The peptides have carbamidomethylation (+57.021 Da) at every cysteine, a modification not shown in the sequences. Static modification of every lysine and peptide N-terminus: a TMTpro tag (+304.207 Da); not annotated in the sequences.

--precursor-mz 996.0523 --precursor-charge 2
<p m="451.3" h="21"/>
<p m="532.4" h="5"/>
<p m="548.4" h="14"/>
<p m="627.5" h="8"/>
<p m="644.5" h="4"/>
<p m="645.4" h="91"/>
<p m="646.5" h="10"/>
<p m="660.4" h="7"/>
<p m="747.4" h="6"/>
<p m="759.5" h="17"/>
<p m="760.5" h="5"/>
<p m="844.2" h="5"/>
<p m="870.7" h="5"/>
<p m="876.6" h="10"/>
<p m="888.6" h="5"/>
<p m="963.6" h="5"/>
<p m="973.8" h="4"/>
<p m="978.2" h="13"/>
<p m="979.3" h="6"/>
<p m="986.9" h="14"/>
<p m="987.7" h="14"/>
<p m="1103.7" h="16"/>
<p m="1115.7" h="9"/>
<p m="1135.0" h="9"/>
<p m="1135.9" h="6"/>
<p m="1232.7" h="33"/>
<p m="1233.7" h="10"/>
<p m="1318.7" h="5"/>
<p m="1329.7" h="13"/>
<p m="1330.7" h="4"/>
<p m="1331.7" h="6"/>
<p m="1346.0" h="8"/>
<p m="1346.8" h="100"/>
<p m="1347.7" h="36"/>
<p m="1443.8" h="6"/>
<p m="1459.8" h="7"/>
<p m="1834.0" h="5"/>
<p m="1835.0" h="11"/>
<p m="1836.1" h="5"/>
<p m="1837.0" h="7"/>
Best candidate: GGIGASENLENPPK (firm, 99%)
Elemental formula: C74[13C]14H145N19[15N]4O28; Precursor error: -4.0 ppm; Bond coverage: 9 of 13; Protein's organism: Homo sapiens; Order taken from the database: G1-I3, G4-A5, N8-L9
Matched peaks:
451.3	y1
548.4	y2
645.4	y3
759.5	y4
888.6	y5
1115.7	y7
1331.7	y9
1459.8	y11
532.4	b3
660.4	b5
747.4	b6
876.6	b7
1103.7	b9
1232.7	b10
1346.8	b11
1443.8	b12
627.5	y3-H2O
870.7	y5-H2O
1329.7	b11-NH3
1318.7	a11
986.9	precursor-H2O++
646.5	y3 13C
760.5	y4 13C
1233.7	b10 13C
1330.7	b11-NH3 13C
1347.7	b11 13C

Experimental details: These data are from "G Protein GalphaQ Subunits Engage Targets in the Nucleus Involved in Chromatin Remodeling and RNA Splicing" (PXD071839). Sample organism: Homo sapiens. Recorded for this sample: strain: HEK293A; material: cells; extract: streptavidin pulldown of biotinylated proteins; multiplexed conditions: Galphaq(Q209L)-TurboID, Galphaq(wild type)-TurboID, TurboID-CaaX control. Peptides were produced with trypsin as the protease. Data were collected with CID fragmentation on Orbitrap Fusion. The fragment scans are low resolution (about ±0.5 m/z).